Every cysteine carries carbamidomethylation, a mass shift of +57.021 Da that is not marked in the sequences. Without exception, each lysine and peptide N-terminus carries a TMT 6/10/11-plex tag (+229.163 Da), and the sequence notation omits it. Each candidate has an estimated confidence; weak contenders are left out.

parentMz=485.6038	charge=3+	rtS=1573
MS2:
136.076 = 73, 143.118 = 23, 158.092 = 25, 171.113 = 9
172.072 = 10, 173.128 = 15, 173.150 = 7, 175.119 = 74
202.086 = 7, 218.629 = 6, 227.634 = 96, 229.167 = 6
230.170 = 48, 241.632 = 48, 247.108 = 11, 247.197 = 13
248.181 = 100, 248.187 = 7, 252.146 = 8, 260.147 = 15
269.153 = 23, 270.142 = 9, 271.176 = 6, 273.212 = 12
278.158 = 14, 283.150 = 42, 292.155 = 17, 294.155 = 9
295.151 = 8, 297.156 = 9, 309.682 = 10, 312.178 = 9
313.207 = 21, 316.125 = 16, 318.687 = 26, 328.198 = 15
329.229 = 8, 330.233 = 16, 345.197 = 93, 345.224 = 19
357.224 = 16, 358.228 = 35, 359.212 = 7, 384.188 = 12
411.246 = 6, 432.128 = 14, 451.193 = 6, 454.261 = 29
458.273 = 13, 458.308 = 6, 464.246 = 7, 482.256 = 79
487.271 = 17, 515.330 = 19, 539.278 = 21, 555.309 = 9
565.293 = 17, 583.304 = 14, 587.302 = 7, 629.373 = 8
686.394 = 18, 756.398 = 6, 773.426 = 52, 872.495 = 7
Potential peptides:
  DHTVSGNGLGIR [very strong]
Modifications: only the fixed ones
Monoisotopic mass: 1453.7840 Da
Share of listed intensity explained: 52%
Bonds covered: 10 of 11
From protein: Protein piccolo (Pclo, Q9QYX7)
Position in protein: 4433-4444
Species: Mus musculus
Measured neutral mass: 1453.790 Da
Order not fixed by the main ion series: G10-I11
Annotated peaks: 143.118 is internal GL-CO, 158.092 is y1-NH3, 171.113 is internal GL, 172.072 is internal GN, 175.119 is y1, 230.170 is intact tag, 241.632 is b2 2+, 271.176 is y2-NH3, 283.150 is b3-H2O 2+, 292.155 is b3 2+, 316.125 is internal SGNG, 328.198 is y3-NH3, 345.197 is b1, 345.224 is y3, 454.261 is a2, 458.308 is y4, 464.246 is b2-H2O, 482.256 is b2, 487.271 is y10 2+, 515.330 is y5, 555.309 is a3, 565.293 is b3-H2O, 583.304 is b3, 629.373 is y6, 686.394 is y7, 756.398 is y8-NH3, 773.426 is y8, 872.495 is y9

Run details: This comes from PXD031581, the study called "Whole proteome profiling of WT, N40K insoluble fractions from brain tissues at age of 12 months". The sample was prepared from Mus musculus. Recorded for this sample: run type: fraction series; material: hippocampus; time: 12 months of age; extract: RIPA-insoluble fraction (8 M urea, 2% SDS); tmt mix: wild type and N40K transgenic; fraction: 33. Proteolysis was carried out with trypsin. Acquisition: HCD on Q Exactive HF.